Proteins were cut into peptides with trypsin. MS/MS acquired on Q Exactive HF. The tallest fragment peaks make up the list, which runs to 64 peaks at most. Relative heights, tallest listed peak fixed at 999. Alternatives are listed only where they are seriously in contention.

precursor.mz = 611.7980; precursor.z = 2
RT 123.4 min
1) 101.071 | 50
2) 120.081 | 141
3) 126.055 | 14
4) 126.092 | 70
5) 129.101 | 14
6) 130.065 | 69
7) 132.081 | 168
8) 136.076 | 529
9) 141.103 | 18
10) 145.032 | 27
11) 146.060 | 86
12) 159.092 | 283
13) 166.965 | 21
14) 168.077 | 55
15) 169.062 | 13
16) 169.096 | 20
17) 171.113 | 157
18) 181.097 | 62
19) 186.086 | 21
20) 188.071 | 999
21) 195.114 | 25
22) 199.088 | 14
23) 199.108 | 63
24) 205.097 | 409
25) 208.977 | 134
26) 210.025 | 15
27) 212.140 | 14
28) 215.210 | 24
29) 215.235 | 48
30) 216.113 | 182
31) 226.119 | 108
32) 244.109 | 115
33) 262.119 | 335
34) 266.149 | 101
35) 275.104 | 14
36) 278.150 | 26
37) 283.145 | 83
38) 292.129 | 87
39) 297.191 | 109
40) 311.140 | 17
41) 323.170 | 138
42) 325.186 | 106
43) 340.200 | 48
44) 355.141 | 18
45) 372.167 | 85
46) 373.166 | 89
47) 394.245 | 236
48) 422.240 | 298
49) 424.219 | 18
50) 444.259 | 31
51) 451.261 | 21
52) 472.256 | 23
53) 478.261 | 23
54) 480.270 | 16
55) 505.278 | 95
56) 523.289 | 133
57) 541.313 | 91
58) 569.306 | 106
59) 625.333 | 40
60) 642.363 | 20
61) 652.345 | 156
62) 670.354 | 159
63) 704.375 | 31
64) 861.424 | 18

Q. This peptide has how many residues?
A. 11 amino acid residues.

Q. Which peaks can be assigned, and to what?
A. 205.097: y1, 262.119: y2, 199.108: b2, 424.219: b5, 523.289: b6, 670.354: b7, 244.109: y2-H2O, 372.167: y3-H2O, 181.097: b2-H2O, 278.150: b3-H2O, 505.278: b6-H2O, 652.345: b7-H2O, 171.113: a2, 642.363: a7, 226.119: int(PAG), 266.149: int(PPA), 323.170: int(PPAG), 325.186: int(PAGV), 422.240: int(PPAGV), 472.256: int(PAGVF), 569.306: int(PPAGVF), 101.071: imm. Q, 120.081: imm. F, 136.076: imm. Y, 159.092: imm. W

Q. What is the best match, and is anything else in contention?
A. TPPAGVFYQGW (prob. 0.99)

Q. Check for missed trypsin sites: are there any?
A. The peptide contains none.

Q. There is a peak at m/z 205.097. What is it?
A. That peak, m/z 205.097, is y1: the last residue (W), charge 1+.